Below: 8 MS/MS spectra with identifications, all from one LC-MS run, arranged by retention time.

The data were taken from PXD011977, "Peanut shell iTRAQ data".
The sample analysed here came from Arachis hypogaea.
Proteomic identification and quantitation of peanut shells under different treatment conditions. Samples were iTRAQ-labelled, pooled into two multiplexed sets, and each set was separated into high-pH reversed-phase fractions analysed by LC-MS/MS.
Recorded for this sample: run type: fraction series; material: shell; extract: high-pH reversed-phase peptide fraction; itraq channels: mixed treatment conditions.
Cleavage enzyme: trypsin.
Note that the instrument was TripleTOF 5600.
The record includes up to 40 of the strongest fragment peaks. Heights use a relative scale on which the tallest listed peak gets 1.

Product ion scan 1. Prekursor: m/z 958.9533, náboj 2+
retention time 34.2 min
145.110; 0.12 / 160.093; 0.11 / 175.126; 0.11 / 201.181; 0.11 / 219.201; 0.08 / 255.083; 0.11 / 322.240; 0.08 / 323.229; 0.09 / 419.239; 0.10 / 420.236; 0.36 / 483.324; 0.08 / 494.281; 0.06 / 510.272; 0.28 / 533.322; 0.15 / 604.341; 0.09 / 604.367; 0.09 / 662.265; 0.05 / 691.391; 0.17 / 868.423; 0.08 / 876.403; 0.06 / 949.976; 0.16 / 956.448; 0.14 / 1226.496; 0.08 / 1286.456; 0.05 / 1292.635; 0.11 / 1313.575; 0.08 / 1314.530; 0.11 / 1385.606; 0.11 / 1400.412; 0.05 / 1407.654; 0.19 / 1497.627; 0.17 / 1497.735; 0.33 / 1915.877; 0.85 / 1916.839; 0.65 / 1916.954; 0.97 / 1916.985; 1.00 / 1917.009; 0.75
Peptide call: [iTRAQ8plex]-DIASAAESGWDFSTR
Match probability: 0.90
Formula: C76[13C]7H125N22[15N]O29; Matched intensity: 19%; Backbone bonds with an ion: 6 of 14
Peaks accounted for:
145.110; 0.12 (?) / 160.093; 0.11 (?) / 175.126; 0.11 (?) / 201.181; 0.11 (?) / 219.201; 0.08 (?) / 255.083; 0.11 (?) / 322.240; 0.08 (?) / 323.229; 0.09 (?) / 419.239; 0.10 (?) / 420.236; 0.36 (b1) / 483.324; 0.08 (?) / 494.281; 0.06 (?) / 510.272; 0.28 (y4) / 533.322; 0.15 (b2) / 604.341; 0.09 (?) / 604.367; 0.09 (b3) / 662.265; 0.05 (?) / 691.391; 0.17 (b4) / 868.423; 0.08 (?) / 876.403; 0.06 (?) / 949.976; 0.16 (p-18(2+)) / 956.448; 0.14 (?) / 1226.496; 0.08 (?) / 1286.456; 0.05 (?) / 1292.635; 0.11 (b10) / 1313.575; 0.08 (y12) / 1314.530; 0.11 (?) / 1385.606; 0.11 (?) / 1400.412; 0.05 (?) / 1407.654; 0.19 (b11) / 1497.627; 0.17 (?) / 1497.735; 0.33 (?) / 1915.877; 0.85 (?) / 1916.839; 0.65 (?) / 1916.954; 0.97 (?) / 1916.985; 1.00 (?) / 1917.009; 0.75 (?)

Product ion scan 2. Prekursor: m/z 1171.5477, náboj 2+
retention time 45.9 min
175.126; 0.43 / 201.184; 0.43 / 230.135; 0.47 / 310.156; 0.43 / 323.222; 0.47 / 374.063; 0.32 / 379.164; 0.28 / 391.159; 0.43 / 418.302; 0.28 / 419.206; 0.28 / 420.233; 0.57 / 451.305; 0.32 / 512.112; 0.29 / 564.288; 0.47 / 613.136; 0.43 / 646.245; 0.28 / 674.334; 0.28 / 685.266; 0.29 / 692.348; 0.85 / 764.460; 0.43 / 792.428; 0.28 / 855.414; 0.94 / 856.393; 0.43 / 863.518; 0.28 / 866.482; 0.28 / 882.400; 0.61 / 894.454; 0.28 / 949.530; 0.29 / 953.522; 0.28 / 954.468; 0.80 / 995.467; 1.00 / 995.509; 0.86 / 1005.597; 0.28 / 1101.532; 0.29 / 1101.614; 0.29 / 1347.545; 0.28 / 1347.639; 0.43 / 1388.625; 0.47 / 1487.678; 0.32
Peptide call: [iTRAQ8plex]-DGSQYVFMDLNTFEESR
Match probability: 0.99
Formula: C95[13C]7H152N25[15N]O35S; Matched intensity: 42%; Backbone bonds with an ion: 8 of 16
Peaks accounted for:
175.126; 0.43 (?) / 201.184; 0.43 (?) / 230.135; 0.47 (?) / 310.156; 0.43 (?) / 323.222; 0.47 (?) / 374.063; 0.32 (?) / 379.164; 0.28 (?) / 391.159; 0.43 (?) / 418.302; 0.28 (?) / 419.206; 0.28 (?) / 420.233; 0.57 (b1) / 451.305; 0.32 (?) / 512.112; 0.29 (?) / 564.288; 0.47 (b3) / 613.136; 0.43 (?) / 646.245; 0.28 (?) / 674.334; 0.28 (b4-18) / 685.266; 0.29 (?) / 692.348; 0.85 (b4) / 764.460; 0.43 (?) / 792.428; 0.28 (?) / 855.414; 0.94 (b5) / 856.393; 0.43 (?) / 863.518; 0.28 (?) / 866.482; 0.28 (?) / 882.400; 0.61 (y7) / 894.454; 0.28 (?) / 949.530; 0.29 (?) / 953.522; 0.28 (?) / 954.468; 0.80 (b6) / 995.467; 1.00 (y8) / 995.509; 0.86 (?) / 1005.597; 0.28 (?) / 1101.532; 0.29 (b7) / 1101.614; 0.29 (?) / 1347.545; 0.28 (?) / 1347.639; 0.43 (b9) / 1388.625; 0.47 (y11) / 1487.678; 0.32 (y12)

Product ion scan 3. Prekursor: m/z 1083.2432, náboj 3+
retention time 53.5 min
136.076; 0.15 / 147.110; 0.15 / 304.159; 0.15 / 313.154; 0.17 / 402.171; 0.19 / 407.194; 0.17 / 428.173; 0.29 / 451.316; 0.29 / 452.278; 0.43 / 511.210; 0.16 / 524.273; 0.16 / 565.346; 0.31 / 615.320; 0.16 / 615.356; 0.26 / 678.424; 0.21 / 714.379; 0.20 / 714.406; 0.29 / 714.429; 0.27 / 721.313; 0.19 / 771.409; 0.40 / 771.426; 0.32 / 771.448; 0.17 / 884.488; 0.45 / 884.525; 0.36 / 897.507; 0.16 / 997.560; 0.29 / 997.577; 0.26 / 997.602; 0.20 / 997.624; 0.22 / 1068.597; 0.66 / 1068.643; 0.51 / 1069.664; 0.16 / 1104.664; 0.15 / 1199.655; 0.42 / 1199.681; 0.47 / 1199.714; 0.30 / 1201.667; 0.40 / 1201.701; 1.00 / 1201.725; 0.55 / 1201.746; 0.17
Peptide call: [iTRAQ8plex]-FYVGLLAMPAGSDTGYVPPETVLNK[iTRAQ8plex]
Match probability: 0.90
Formula: C136[13C]14H235N33[15N]2O42S; Matched intensity: 39%; Backbone bonds with an ion: 11 of 24
Peaks accounted for:
136.076; 0.15 (imm Y) / 147.110; 0.15 (?) / 304.159; 0.15 (?) / 313.154; 0.17 (?) / 402.171; 0.19 (?) / 407.194; 0.17 (?) / 428.173; 0.29 (?) / 451.316; 0.29 (y1) / 452.278; 0.43 (b1) / 511.210; 0.16 (?) / 524.273; 0.16 (internal PPETV) / 565.346; 0.31 (?) / 615.320; 0.16 (?) / 615.356; 0.26 (b2) / 678.424; 0.21 (?) / 714.379; 0.20 (?) / 714.406; 0.29 (b3) / 714.429; 0.27 (?) / 721.313; 0.19 (?) / 771.409; 0.40 (?) / 771.426; 0.32 (b4) / 771.448; 0.17 (?) / 884.488; 0.45 (?) / 884.525; 0.36 (b5) / 897.507; 0.16 (?) / 997.560; 0.29 (?) / 997.577; 0.26 (?) / 997.602; 0.20 (b6) / 997.624; 0.22 (?) / 1068.597; 0.66 (?) / 1068.643; 0.51 (b7) / 1069.664; 0.16 (?) / 1104.664; 0.15 (y7) / 1199.655; 0.42 (?) / 1199.681; 0.47 (b8) / 1199.714; 0.30 (?) / 1201.667; 0.40 (?) / 1201.701; 1.00 (y8) / 1201.725; 0.55 (?) / 1201.746; 0.17 (?)

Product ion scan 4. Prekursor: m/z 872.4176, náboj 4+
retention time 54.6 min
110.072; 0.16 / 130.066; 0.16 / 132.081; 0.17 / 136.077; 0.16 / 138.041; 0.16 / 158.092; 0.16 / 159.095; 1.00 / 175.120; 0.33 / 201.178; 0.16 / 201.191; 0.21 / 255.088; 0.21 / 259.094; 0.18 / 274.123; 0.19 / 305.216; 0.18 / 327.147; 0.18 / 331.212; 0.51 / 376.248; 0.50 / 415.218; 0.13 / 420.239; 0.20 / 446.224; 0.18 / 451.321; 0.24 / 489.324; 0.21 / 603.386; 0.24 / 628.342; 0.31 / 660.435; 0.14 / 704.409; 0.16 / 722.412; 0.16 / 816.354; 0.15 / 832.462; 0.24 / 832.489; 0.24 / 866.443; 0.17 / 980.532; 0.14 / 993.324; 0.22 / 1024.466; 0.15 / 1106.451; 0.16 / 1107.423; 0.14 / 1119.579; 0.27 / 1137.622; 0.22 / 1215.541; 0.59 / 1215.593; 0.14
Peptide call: [iTRAQ8plex]-ALNTQFASWVQTQLQNHPDELWEDGVR
Match probability: 0.90
Formula: C148[13C]7H232N43[15N]O48; Matched intensity: 45%; Backbone bonds with an ion: 7 of 26
Peaks accounted for:
110.072; 0.16 (imm H) / 130.066; 0.16 (?) / 132.081; 0.17 (?) / 136.077; 0.16 (?) / 138.041; 0.16 (?) / 158.092; 0.16 (y1-17) / 159.095; 1.00 (imm W) / 175.120; 0.33 (y1) / 201.178; 0.16 (?) / 201.191; 0.21 (?) / 255.088; 0.21 (?) / 259.094; 0.18 (?) / 274.123; 0.19 (?) / 305.216; 0.18 (cleaved tag) / 327.147; 0.18 (?) / 331.212; 0.51 (y3) / 376.248; 0.50 (b1) / 415.218; 0.13 (?) / 420.239; 0.20 (?) / 446.224; 0.18 (?) / 451.321; 0.24 (?) / 489.324; 0.21 (?) / 603.386; 0.24 (b3) / 628.342; 0.31 (?) / 660.435; 0.14 (?) / 704.409; 0.16 (?) / 722.412; 0.16 (?) / 816.354; 0.15 (?) / 832.462; 0.24 (?) / 832.489; 0.24 (b5) / 866.443; 0.17 (?) / 980.532; 0.14 (?) / 993.324; 0.22 (?) / 1024.466; 0.15 (y17-17(2+)) / 1106.451; 0.16 (?) / 1107.423; 0.14 (?) / 1119.579; 0.27 (?) / 1137.622; 0.22 (b8) / 1215.541; 0.59 (y10) / 1215.593; 0.14 (?)

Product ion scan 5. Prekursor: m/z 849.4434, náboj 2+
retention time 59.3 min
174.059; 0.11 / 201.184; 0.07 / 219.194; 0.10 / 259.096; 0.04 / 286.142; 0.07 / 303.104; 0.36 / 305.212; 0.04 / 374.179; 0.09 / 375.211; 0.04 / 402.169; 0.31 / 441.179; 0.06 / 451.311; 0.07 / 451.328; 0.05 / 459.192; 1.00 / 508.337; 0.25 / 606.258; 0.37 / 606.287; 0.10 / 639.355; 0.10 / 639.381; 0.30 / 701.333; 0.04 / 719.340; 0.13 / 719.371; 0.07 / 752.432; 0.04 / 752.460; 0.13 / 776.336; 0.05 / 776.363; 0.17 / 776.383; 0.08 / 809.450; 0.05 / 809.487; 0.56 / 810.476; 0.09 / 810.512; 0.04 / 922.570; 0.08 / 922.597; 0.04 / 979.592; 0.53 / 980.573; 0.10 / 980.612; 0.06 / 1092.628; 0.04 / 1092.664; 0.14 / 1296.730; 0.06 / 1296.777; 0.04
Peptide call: [Acetyl]-MEVGFLGLGIMGK[iTRAQ8plex]
Match probability: 0.99
Formula: C70[13C]7H128N17[15N]O20S2; Matched intensity: 79%; Backbone bonds with an ion: 12 of 12
Peaks accounted for:
174.059; 0.11 (b1) / 201.184; 0.07 (?) / 219.194; 0.10 (?) / 259.096; 0.04 (?) / 286.142; 0.07 (?) / 303.104; 0.36 (b2) / 305.212; 0.04 (cleaved tag) / 374.179; 0.09 (a3) / 375.211; 0.04 (?) / 402.169; 0.31 (b3) / 441.179; 0.06 (b4-18) / 451.311; 0.07 (y1) / 451.328; 0.05 (?) / 459.192; 1.00 (b4) / 508.337; 0.25 (y2) / 606.258; 0.37 (b5) / 606.287; 0.10 (?) / 639.355; 0.10 (?) / 639.381; 0.30 (y3) / 701.333; 0.04 (b6-18) / 719.340; 0.13 (b6) / 719.371; 0.07 (?) / 752.432; 0.04 (?) / 752.460; 0.13 (y4) / 776.336; 0.05 (?) / 776.363; 0.17 (b7) / 776.383; 0.08 (?) / 809.450; 0.05 (?) / 809.487; 0.56 (y5) / 810.476; 0.09 (?) / 810.512; 0.04 (?) / 922.570; 0.08 (y6) / 922.597; 0.04 (?) / 979.592; 0.53 (y7) / 980.573; 0.10 (?) / 980.612; 0.06 (?) / 1092.628; 0.04 (?) / 1092.664; 0.14 (y8) / 1296.730; 0.06 (?) / 1296.777; 0.04 (y10)

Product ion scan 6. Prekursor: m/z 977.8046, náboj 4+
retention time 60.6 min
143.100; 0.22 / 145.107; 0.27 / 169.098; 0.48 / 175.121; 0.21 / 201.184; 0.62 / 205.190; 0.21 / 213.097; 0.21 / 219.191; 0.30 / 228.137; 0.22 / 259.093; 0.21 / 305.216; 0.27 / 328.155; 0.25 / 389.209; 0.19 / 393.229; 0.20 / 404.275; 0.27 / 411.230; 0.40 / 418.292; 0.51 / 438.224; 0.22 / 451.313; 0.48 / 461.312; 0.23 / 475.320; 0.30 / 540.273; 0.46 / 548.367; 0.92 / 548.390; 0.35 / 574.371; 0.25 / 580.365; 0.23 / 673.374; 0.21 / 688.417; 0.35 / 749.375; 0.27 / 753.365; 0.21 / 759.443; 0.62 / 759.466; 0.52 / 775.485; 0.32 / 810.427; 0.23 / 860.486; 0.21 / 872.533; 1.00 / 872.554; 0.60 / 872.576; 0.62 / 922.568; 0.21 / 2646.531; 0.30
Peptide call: [iTRAQ8plex]-IGVNAIPAIEEVNIFK[iTRAQ8plex]DDVVIQFLNPK[iTRAQ8plex]
Match probability: 0.90
Formula: C160[13C]21H295N42[15N]3O49; Matched intensity: 34%; Backbone bonds with an ion: 10 of 26
Peaks accounted for:
143.100; 0.22 (?) / 145.107; 0.27 (?) / 169.098; 0.48 (?) / 175.121; 0.21 (?) / 201.184; 0.62 (?) / 205.190; 0.21 (?) / 213.097; 0.21 (?) / 219.191; 0.30 (?) / 228.137; 0.22 (?) / 259.093; 0.21 (?) / 305.216; 0.27 (?) / 328.155; 0.25 (?) / 389.209; 0.19 (?) / 393.229; 0.20 (?) / 404.275; 0.27 (?) / 411.230; 0.40 (?) / 418.292; 0.51 (b1) / 438.224; 0.22 (?) / 451.313; 0.48 (y1) / 461.312; 0.23 (?) / 475.320; 0.30 (b2) / 540.273; 0.46 (?) / 548.367; 0.92 (y2) / 548.390; 0.35 (?) / 574.371; 0.25 (?) / 580.365; 0.23 (?) / 673.374; 0.21 (?) / 688.417; 0.35 (b4) / 749.375; 0.27 (?) / 753.365; 0.21 (?) / 759.443; 0.62 (?) / 759.466; 0.52 (b5) / 775.485; 0.32 (y4) / 810.427; 0.23 (internal FK[iTRAQ8plex]DD) / 860.486; 0.21 (?) / 872.533; 1.00 (?) / 872.554; 0.60 (b6) / 872.576; 0.62 (?) / 922.568; 0.21 (y5) / 2646.531; 0.30 (b19)

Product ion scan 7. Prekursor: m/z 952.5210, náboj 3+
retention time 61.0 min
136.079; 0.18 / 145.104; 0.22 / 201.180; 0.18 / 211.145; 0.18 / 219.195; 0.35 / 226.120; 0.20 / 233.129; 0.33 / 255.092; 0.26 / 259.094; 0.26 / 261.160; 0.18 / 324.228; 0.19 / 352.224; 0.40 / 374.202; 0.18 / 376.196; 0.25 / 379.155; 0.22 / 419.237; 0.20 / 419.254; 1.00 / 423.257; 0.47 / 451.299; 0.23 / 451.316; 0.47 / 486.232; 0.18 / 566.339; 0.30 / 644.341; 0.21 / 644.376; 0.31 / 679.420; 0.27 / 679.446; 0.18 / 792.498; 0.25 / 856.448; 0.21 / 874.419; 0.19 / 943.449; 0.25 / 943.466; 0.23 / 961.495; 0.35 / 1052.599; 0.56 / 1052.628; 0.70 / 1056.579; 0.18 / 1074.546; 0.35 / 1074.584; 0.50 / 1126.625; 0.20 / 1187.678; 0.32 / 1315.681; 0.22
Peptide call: [iTRAQ8plex]-NPQTESLLQFLDLPYLLDK[iTRAQ8plex]
Match probability: 0.99
Formula: C118[13C]14H211N29[15N]2O38; Matched intensity: 49%; Backbone bonds with an ion: 10 of 18
Peaks accounted for:
136.079; 0.18 (imm Y) / 145.104; 0.22 (?) / 201.180; 0.18 (?) / 211.145; 0.18 (internal LP) / 219.195; 0.35 (?) / 226.120; 0.20 (internal PQ) / 233.129; 0.33 (?) / 255.092; 0.26 (?) / 259.094; 0.26 (?) / 261.160; 0.18 (internal FL) / 324.228; 0.19 (?) / 352.224; 0.40 (?) / 374.202; 0.18 (?) / 376.196; 0.25 (?) / 379.155; 0.22 (?) / 419.237; 0.20 (?) / 419.254; 1.00 (b1) / 423.257; 0.47 (?) / 451.299; 0.23 (?) / 451.316; 0.47 (y1) / 486.232; 0.18 (?) / 566.339; 0.30 (y2) / 644.341; 0.21 (?) / 644.376; 0.31 (b3) / 679.420; 0.27 (y3) / 679.446; 0.18 (?) / 792.498; 0.25 (y4) / 856.448; 0.21 (b5-18) / 874.419; 0.19 (?) / 943.449; 0.25 (?) / 943.466; 0.23 (b6-18) / 961.495; 0.35 (b6) / 1052.599; 0.56 (?) / 1052.628; 0.70 (y6) / 1056.579; 0.18 (b7-18) / 1074.546; 0.35 (?) / 1074.584; 0.50 (b7) / 1126.625; 0.20 (?) / 1187.678; 0.32 (b8) / 1315.681; 0.22 (?)

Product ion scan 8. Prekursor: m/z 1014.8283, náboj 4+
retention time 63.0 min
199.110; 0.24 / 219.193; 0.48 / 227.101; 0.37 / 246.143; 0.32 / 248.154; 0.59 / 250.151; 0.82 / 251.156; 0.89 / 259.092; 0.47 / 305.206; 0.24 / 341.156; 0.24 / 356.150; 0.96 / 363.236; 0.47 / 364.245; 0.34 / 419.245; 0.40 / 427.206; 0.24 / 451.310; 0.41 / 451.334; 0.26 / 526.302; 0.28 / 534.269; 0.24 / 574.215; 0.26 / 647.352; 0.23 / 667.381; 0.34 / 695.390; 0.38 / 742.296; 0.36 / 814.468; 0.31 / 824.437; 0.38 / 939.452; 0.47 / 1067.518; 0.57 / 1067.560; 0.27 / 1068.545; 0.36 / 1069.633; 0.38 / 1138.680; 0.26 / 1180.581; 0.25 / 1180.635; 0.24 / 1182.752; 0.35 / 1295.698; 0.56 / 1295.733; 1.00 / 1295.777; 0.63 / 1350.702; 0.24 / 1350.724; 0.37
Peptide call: [iTRAQ8plex]-NYLEDQLLGFALVPLSEVLLVQDGK[iTRAQ8plex]LEK[iTRAQ8plex]
Match probability: 0.90
Formula: C166[13C]21H307N42[15N]3O53; Matched intensity: 25%; Backbone bonds with an ion: 10 of 27
Peaks accounted for:
199.110; 0.24 (?) / 219.193; 0.48 (?) / 227.101; 0.37 (?) / 246.143; 0.32 (?) / 248.154; 0.59 (?) / 250.151; 0.82 (?) / 251.156; 0.89 (?) / 259.092; 0.47 (?) / 305.206; 0.24 (cleaved tag) / 341.156; 0.24 (?) / 356.150; 0.96 (?) / 363.236; 0.47 (?) / 364.245; 0.34 (?) / 419.245; 0.40 (b1) / 427.206; 0.24 (?) / 451.310; 0.41 (y1) / 451.334; 0.26 (?) / 526.302; 0.28 (?) / 534.269; 0.24 (?) / 574.215; 0.26 (?) / 647.352; 0.23 (?) / 667.381; 0.34 (?) / 695.390; 0.38 (b3) / 742.296; 0.36 (?) / 814.468; 0.31 (?) / 824.437; 0.38 (b4) / 939.452; 0.47 (b5) / 1067.518; 0.57 (b6) / 1067.560; 0.27 (?) / 1068.545; 0.36 (?) / 1069.633; 0.38 (?) / 1138.680; 0.26 (y15(2+)) / 1180.581; 0.25 (?) / 1180.635; 0.24 (b7) / 1182.752; 0.35 (y5) / 1295.698; 0.56 (?) / 1295.733; 1.00 (?) / 1295.777; 0.63 (?) / 1350.702; 0.24 (?) / 1350.724; 0.37 (b9)